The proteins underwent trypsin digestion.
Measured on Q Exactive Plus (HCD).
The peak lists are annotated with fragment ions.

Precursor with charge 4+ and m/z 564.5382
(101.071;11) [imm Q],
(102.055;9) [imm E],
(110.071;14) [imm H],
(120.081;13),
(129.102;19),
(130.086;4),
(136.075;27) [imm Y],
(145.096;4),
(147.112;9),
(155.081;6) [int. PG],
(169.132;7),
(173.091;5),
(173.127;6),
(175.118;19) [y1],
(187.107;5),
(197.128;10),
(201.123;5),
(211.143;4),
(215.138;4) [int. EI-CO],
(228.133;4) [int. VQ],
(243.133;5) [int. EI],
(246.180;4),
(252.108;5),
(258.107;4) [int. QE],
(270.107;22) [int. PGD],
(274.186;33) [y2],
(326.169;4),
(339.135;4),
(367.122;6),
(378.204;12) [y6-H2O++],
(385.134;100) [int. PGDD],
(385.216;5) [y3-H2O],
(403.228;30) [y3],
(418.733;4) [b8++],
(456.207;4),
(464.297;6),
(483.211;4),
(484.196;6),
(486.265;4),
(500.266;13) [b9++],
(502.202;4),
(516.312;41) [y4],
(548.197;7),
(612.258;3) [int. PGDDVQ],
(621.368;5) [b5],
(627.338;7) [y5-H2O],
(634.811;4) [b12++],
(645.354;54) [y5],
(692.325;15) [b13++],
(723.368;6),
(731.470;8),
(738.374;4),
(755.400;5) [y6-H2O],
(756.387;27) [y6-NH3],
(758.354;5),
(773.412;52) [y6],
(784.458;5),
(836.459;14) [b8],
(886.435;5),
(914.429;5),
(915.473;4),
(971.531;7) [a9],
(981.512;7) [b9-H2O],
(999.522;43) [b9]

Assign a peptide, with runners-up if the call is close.
IKHEIGSAYPGDDVQEIEVR - very high

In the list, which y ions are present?
y1, y2, y3, y4, y5 and y6.